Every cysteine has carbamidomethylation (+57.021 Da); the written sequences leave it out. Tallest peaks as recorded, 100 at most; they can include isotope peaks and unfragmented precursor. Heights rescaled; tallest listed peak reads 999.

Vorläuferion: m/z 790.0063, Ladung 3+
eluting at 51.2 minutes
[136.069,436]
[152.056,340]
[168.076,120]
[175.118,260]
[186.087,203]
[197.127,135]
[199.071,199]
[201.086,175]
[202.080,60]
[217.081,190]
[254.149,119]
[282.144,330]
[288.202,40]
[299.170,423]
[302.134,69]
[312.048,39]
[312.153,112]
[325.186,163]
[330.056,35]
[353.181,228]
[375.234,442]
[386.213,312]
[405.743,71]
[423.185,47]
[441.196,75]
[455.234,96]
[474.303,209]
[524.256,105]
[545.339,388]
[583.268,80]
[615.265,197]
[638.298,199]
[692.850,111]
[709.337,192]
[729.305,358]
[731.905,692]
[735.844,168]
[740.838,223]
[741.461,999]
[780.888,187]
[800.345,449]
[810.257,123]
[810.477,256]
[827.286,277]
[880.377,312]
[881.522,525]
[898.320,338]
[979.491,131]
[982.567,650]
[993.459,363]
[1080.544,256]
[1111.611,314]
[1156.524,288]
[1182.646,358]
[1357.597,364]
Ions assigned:
y1: 175.118
y3: 386.213
y6: 827.286
y7: 898.320
b3: 312.153
b4: 441.196
b8: 880.377
b9: 993.459
b10: 1156.524
b12: 1357.597
b13^2: 735.844
y4-H3PO4: 455.234
y5-H3PO4: 615.265
y6-H3PO4: 729.305
y6-NH3: 810.257
y7-H3PO4: 800.345
b4-H2O: 423.185
a2: 197.127
int. NLA: 299.170
Putative peptide: (-17.03)-QISESTNHIYSNLANCS(+79.97)PNR (high, 99%)
Modified residues: cyclisation to pyroglutamate on the N-terminus and phosphorylation on S17; Theoretical neutral mass: 2366.9951 Da; Precursor error: +0.8 ppm; Bonds covered: 10 of 19; Taxon: Homo sapiens; Neutral mass: 2366.997 Da; Order not shown by the fragments: Q1-S3, S5-H8, S11-N12, N15-S17, P18-N19

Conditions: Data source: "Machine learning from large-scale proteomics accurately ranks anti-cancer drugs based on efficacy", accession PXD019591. The sample derives from Homo sapiens. Sample details: material: cancer cell line. The proteins had been digested by trypsin. Acquisition instrument: Q Exactive Plus.